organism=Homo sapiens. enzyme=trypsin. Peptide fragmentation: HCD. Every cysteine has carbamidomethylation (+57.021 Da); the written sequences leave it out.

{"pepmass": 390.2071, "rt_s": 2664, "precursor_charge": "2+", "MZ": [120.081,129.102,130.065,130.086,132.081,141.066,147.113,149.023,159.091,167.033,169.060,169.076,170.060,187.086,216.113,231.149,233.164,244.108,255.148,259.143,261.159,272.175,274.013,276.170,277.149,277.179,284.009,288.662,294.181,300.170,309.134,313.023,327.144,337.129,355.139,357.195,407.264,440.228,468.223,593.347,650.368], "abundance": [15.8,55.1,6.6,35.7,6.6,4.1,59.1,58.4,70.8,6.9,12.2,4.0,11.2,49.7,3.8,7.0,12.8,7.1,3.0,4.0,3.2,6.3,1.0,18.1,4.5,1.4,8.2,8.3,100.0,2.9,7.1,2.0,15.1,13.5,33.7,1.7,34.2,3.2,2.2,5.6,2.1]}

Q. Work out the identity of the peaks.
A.
y(1): 147.113
y(2): 294.181
y(3): 407.264
y(4): 593.347
y(5): 650.368
y(1)-H2O: 129.102
y(1)-NH3: 130.086
y(2)-H2O: 276.170
y(4)-NH3 2+: 288.662
b(2)-H2O: 169.060
b(3)-H2O: 355.139
b(4)-H2O: 468.223
int GW-CO: 216.113
int LF-CO: 233.164
int GW: 244.108
int LF: 261.159
int WL-CO: 272.175
int WL: 300.170
imm(F): 120.081
imm(W): 159.091

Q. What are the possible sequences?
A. EGWLFK
Confidence in the match: 99%

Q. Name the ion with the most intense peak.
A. Ion y(2) is the peak at m/z 294.181: the last 2 residues (FK), charge 1+.

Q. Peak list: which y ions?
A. y1, y2, y3, y4 and y5.